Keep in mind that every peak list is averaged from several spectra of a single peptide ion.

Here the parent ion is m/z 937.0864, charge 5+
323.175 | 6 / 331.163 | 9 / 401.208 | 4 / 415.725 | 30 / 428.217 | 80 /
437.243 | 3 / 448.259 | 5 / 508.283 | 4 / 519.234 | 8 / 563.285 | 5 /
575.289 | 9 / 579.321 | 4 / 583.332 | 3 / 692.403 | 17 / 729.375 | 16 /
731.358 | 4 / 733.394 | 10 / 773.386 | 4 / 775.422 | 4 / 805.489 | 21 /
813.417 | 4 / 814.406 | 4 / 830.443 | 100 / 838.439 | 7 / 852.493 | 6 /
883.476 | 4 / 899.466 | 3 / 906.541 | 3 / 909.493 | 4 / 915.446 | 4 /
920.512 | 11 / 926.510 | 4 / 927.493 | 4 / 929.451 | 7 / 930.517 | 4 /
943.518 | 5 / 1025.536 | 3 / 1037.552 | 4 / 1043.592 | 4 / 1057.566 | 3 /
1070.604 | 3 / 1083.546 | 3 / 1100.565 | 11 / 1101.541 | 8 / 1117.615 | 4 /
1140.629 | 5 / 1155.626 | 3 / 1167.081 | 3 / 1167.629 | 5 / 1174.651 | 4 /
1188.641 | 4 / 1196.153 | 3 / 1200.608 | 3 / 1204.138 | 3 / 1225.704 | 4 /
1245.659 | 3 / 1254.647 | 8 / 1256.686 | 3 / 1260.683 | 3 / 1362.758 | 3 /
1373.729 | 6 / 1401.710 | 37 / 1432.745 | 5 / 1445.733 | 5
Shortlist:
1. TVAEMAQTTWVIEN[Deamidated]AELEQQIQGGKELKDALAQLIPGLDVSSR [60%]
Fragment assignments:
mz,ion
448.259,y4
563.285,y5
733.394,y7
830.443,y8
415.725,y8++
943.518,y9
1117.615,y31+++
401.208,b4
731.358,b7
1373.729,b38+++
813.417,y8-NH3
926.510,y9-NH3
1167.629,y11-NH3
1196.153,y23-NH3++
814.406,b8-H2O
915.446,b9-H2O
1101.541,b10-H2O
1200.608,b11-H2O
331.163,internal QTT

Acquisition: Sample: Escherichia coli. Frag. method: HCD.